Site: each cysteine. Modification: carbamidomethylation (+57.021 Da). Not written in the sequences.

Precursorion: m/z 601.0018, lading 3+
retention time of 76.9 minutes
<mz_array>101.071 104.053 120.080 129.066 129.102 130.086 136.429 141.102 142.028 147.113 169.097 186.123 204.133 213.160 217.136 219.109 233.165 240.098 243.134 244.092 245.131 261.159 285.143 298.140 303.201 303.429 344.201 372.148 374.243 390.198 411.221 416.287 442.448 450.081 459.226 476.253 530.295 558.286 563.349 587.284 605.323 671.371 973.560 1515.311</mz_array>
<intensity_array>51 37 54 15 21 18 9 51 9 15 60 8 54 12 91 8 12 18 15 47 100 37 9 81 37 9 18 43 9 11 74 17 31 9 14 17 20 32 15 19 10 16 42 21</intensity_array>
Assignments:
- 147.113: y1
- 204.133: y2
- 303.201: y3
- 416.287: y4
- 563.349: y5
- 973.560: y9
- 245.131: b2
- 344.201: b3
- 459.226: b4
- 587.284: b5
- 129.102: y1-H2O
- 130.086: y1-NH3
- 186.123: y2-H2O
- 217.136: a2
- 141.102: PA-CO internal
- 169.097: PA internal
- 213.160: LV internal
- 233.165: LF-CO internal
- 243.134: EL internal
- 244.092: DQ internal
- 261.159: LF internal
- 298.140: PAE internal
- 372.148: DQQ internal
- 374.243: LFL internal
- 390.198: ELF internal
- 411.221: IPAE internal
- 558.286: PAELF internal
- 671.371: PAELFL internal
- 101.071: Q immonium
- 104.053: M immonium
- 120.080: F immonium
Putative peptide: MLVDQQIPAELFLVGK
Estimated confidence: 99%
Also possible: -
Modified residues: none
Monoisotopic mass: 1799.9855 Da
Precursor mass error: -1.1 ppm
Bonds covered: 10 of 15
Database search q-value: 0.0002
Source protein: Phosphate acetyltransferase (HMPREF9195_00377, A0AA87NUD3)
Residues: 34-49
Measured neutral mass: 1799.984 Da
Residues whose order the peaks leave open: M1-L2, Q6-I7, P8-L11

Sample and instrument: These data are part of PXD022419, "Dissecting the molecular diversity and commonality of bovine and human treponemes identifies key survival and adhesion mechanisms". Experimental condition: material: cell pellet. enzyme=trypsin. Instrument of acquisition: Q Exactive.